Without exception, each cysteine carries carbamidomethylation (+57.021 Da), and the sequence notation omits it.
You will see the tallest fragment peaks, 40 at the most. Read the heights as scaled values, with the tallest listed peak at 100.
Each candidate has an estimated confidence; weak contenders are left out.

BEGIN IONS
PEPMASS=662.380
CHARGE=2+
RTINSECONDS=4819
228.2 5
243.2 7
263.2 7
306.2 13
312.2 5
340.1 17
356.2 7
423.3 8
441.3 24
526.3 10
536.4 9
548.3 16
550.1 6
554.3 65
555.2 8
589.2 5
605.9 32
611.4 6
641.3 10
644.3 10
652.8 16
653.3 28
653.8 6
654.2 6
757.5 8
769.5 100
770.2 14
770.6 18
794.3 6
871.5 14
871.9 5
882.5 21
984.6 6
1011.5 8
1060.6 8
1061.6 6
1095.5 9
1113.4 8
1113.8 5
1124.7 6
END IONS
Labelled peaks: 757.5 y7 | 871.5 y8 +N | 984.6 y9 +L | 1113.4 y10 +E | 605.9 y11^2 +P | 340.1 b3 +IPE | 794.3 b7 | 243.2 y2-NH3 | 641.3 y6-NH3 | 1095.5 y10-H2O | 548.3 y10-H2O^2 | 550.1 b5-NH3 | 312.2 a3 | 653.3 precursor-H2O^2
Match: IPELNVQNGVLK [98%]
Modified residues: none
Matched intensity: 30%
Observed mass: 1322.745 Da
Residues whose order the peaks leave open: V6-Q7, N8-K12

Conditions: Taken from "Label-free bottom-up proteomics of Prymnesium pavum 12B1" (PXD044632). The origin of the sample is Prymnesium parvum. Sample conditions: strain: 12B1; material: lyophilized cell pellet; extract: tryptic peptides (urea/SDS lysate). The peptides come from proteins digested with trypsin. Mass spectrometer: Orbitrap Fusion. Fragmentation method: CID. Fragment tolerance: 0.5 m/z.